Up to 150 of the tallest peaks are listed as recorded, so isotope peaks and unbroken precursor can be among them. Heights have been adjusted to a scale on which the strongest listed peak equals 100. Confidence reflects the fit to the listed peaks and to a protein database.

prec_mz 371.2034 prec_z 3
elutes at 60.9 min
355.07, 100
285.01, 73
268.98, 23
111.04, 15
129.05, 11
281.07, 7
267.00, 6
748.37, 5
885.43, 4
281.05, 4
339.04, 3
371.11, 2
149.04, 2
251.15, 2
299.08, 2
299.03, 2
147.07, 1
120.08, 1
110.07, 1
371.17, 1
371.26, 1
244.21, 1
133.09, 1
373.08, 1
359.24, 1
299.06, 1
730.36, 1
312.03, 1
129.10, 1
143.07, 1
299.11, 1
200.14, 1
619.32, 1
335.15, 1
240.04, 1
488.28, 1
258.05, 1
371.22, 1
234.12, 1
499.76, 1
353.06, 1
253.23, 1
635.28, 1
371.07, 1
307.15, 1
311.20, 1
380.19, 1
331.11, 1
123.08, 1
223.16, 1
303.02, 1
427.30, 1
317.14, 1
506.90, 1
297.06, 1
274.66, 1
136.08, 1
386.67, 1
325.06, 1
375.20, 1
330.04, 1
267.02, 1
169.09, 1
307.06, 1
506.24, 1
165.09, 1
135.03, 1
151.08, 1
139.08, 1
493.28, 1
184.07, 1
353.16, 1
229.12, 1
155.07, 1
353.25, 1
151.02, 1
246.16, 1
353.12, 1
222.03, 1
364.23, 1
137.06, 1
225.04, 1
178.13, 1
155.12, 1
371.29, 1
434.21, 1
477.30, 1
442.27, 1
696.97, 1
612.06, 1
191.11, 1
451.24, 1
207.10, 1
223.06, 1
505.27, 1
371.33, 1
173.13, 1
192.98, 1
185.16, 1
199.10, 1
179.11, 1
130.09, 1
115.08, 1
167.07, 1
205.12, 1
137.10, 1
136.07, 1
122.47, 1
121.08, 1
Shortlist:
  ILHEMEARL (prob. 90%)
PTMs: none
Formula: C48H82N14O14S
Calculated mass: 1110.5856 Da
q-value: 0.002
What each peak is: imm(H) = 110.07, y3 = 359.24, b3 = 364.23, y7-H2O 2+ = 434.21, y4 = 488.28, b4 = 493.28, y8 2+ = 499.76, y5 = 619.32, y6-H2O = 730.36, y6 = 748.37, y7 = 885.43

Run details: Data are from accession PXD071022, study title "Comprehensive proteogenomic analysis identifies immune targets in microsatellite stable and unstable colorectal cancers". Source organism: Homo sapiens. Experimental condition: material: primary tumor tissue (colon); clinical group: gastrointestinal stromal tumor; extract: HLA class I peptides (W6/32 immunoprecipitation). Protease digestion: not performed. Recorded on Orbitrap Ascend.